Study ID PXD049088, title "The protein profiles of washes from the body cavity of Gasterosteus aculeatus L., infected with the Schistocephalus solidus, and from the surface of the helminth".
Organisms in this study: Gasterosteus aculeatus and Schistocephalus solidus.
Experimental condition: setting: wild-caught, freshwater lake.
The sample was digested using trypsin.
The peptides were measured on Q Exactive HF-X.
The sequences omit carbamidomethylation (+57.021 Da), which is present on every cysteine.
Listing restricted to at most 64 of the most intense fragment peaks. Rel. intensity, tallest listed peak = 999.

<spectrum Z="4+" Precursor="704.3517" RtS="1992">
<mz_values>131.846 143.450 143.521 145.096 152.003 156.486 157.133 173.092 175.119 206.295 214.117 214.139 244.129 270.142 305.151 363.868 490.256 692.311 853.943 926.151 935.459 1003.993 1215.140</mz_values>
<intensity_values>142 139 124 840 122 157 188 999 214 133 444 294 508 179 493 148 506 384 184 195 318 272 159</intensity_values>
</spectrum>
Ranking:
1) TAALGTYEHYVRPHVGQQLSDSIDR selected as M+1 [medium]
2) TAALGTYEHYVRPHVGQQ[+0.9840]LSDSIDR [very low]
3) TAALGTYEHYVRPHVGQ[+0.9840]QLSDSIDR [very low]
The extra dalton could be deamidation or an isotope peak.
Protein: Apolipoprotein A-II (A0AAQ4Q1C4); Position in protein: 165-189
Fragment matches for the leading candidate: 145.096 is a2, 173.092 is b2, 175.119 is y1, 244.129 is b3, 490.256 is y4, 692.311 is y6, 853.943 is y15 2+, 935.459 is y16 2+, 1003.993 is y17 2+